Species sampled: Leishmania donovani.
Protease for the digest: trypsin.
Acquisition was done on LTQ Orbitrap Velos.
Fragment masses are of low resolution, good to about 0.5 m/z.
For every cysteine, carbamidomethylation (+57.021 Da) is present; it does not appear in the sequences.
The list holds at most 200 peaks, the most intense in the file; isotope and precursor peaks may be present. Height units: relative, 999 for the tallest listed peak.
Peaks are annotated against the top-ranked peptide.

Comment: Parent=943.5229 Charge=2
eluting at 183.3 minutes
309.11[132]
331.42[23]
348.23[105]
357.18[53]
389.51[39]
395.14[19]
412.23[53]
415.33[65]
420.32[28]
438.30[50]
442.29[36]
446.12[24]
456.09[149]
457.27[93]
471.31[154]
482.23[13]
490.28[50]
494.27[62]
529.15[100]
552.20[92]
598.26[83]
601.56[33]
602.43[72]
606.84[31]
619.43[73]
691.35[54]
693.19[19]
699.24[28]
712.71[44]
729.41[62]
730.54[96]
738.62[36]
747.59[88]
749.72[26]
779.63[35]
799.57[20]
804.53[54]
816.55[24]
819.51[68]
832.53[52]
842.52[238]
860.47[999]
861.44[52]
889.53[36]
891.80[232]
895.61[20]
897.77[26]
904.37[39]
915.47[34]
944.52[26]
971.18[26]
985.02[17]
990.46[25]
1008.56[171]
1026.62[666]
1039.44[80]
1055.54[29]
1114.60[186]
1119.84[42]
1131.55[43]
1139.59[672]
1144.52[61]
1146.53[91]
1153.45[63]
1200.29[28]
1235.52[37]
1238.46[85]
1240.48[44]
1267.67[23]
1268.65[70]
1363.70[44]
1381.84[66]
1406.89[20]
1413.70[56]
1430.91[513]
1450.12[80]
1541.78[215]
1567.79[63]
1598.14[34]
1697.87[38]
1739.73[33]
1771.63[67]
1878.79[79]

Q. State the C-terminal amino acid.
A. Lysine [K].

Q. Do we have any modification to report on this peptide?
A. Yes. Reportable: acetylation on the N-terminus.

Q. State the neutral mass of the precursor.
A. Neutral mass = 2 × (m/z − 1.00728) = 1885.031 Da.

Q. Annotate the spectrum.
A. 357.18 = b3, 438.30 = b4-H2O, 446.12 = y4, 456.09 = b4, 602.43 = b5-NH3, 619.43 = b5, 729.41 = b6-H2O, 730.54 = b6-NH3, 747.59 = b6, 799.57 = y7-NH3, 816.55 = y7, 832.53 = a7, 842.52 = b7-H2O, 860.47 = b7, 861.44 = b7 isotope, 1008.56 = y9-H2O, 1026.62 = y9, 1139.59 = y10, 1267.67 = y11, 1413.70 = y12-NH3, 1430.91 = y12, 1541.78 = a13

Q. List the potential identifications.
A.
1. [Acetyl]-SINVYQLPIEQLEGLK, 0.99